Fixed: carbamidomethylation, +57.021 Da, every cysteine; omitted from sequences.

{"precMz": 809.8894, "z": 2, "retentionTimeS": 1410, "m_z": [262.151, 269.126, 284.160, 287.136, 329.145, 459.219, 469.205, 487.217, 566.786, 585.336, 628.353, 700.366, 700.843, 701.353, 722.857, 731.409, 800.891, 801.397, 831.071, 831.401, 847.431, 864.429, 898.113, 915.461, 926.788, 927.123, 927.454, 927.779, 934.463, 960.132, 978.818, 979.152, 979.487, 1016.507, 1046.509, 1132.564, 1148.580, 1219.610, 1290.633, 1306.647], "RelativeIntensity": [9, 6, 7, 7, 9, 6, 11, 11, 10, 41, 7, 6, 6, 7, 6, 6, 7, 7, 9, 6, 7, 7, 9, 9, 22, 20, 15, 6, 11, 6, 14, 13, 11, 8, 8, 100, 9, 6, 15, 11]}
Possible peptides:
  AEQGTPTSFDPEALR [good, 90%]
Mods: none
Theoretical neutral mass: 1617.7635 Da
Precursor mass error: +0.5 ppm
Matched intensity: 53%
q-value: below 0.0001
Taxon: Myxococcus xanthus
Fragment annotation: 269.126 (internal QGT-H2O) | 287.136 (internal QGT) | 329.145 (b3) | 459.219 (y8-NH3 2+) | 469.205 (b5-H2O) | 487.217 (b5) | 566.786 (y10 2+) | 585.336 (y5) | 700.366 (y6) | 700.843 (y13-H2O 2+) | 800.891 (precursor-H2O 2+) | 801.397 (precursor-H2O 2+ 13C) | 847.431 (y7) | 934.463 (y8) | 1132.564 (y10) | 1290.633 (y12)

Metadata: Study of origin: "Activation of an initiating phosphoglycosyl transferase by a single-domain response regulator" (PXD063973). The sample material stems from Myxococcus xanthus DK 1622. Sample conditions: strain: DK1622 background; material: cells. Protein digestion was performed with trypsin. Which instrument and fragmentation? Orbitrap Exploris 480 and HCD.